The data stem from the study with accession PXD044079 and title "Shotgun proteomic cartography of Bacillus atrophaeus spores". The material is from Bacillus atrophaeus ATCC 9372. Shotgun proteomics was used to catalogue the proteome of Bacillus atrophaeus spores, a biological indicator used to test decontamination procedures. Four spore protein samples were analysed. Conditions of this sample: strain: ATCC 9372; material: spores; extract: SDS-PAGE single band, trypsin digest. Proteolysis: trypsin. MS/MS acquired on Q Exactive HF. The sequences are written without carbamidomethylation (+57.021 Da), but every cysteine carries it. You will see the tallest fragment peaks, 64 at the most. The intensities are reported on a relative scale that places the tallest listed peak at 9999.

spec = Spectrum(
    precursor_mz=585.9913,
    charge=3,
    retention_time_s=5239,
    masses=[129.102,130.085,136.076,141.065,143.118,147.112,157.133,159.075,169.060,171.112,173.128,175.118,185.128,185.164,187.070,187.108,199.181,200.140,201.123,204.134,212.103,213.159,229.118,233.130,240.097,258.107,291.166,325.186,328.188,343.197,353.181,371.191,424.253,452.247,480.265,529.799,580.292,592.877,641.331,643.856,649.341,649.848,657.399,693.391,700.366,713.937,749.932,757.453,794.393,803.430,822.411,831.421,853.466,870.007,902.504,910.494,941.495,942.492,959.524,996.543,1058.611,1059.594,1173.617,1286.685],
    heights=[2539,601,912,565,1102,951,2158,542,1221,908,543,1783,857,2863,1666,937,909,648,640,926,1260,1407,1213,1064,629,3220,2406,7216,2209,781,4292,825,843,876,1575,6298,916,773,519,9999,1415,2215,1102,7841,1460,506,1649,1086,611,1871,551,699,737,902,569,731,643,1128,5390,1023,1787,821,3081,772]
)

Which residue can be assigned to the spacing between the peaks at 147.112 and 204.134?
Gap 57.022: glycine (G), residue mass 57.021.

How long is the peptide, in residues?
17 amino acid residues.

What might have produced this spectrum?
EGAIVIDVGVNRLESGK, 0.99

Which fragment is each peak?
| m/z | ion |
|---|---|
| 643.856 | y12++ |
| 693.391 | y13++ |
| 529.799 | y10++ |
| 959.524 | y9 |
| 353.181 | b4-H2O |
| 258.107 | b3 |
| 1173.617 | y11 |
| 185.164 | int IV-CO |
| 129.102 | y1-H2O |
| 291.166 | y3 |
| 328.188 | int VID |
| 157.133 | int AI-CO |
| 803.430 | y7 |
| 187.070 | b2 |
| 749.932 | y14++ |
| 480.265 | y9++ |
| 213.159 | int IV |
| 169.060 | b2-H2O |
| 229.118 | int ID |
| 942.492 | y9-NH3 |
| 147.112 | y1 |
| 187.108 | y2-NH3 |
| 204.134 | y2 |
| 452.247 | b5-H2O |
| 185.128 | int AI |
| 371.191 | b4 |
| 343.197 | a4 |
| 201.123 | int ID-CO |
| 240.097 | b3-H2O |
| 130.085 | y1-NH3 |
| 902.504 | y8 |
| 159.075 | a2 |

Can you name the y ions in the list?
y1, y2, y3, y7, y8, y9, y10, y11, y12, y13 and y14.

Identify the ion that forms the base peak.
The peak at m/z 643.856 is assigned to y12++, which represents the last 12 residues (IDVGVNRLESGK), charge 2+.

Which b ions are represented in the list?
b2, b3 and b4.